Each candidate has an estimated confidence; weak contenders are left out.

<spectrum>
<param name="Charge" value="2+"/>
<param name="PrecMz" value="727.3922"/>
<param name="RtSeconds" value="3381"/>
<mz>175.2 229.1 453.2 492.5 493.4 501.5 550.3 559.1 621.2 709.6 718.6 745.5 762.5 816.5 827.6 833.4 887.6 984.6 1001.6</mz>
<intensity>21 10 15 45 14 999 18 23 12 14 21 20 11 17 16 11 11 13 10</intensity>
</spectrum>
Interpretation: [Gln->pyro-Glu]-QILDPAASVTGSRR
Assignment confidence: 90%
Competing matches: none found
PTMs: cyclisation to pyroglutamate on the N-terminus
Elemental formula: C61H104N20O21
Calculated mass: 1452.7685 Da
Precursor mass error: +0.9 ppm
Explained intensity: 82%
Bond coverage: 2 of 13
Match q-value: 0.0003
Protein match: Proliferation marker protein Ki-67 (MKI67, P46013)
Position in protein: 2531-2544
Stretches of unproven order: Q1-D4, P5-R13
Marked peaks: 175.2 -> y1 | 501.5 -> y10++ | 718.6 -> precursor-H2O++ | 745.5 -> y7-NH3

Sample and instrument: Sample from Homo sapiens. Conditions of this sample: strain: HEK293T; material: cells; extract: GFP-Trap immunoprecipitate, on-bead tryptic digest. Digested with trypsin. Instrument: Orbitrap Fusion; fragmentation: HCD. The fragment scans are low resolution (about ±0.5 m/z).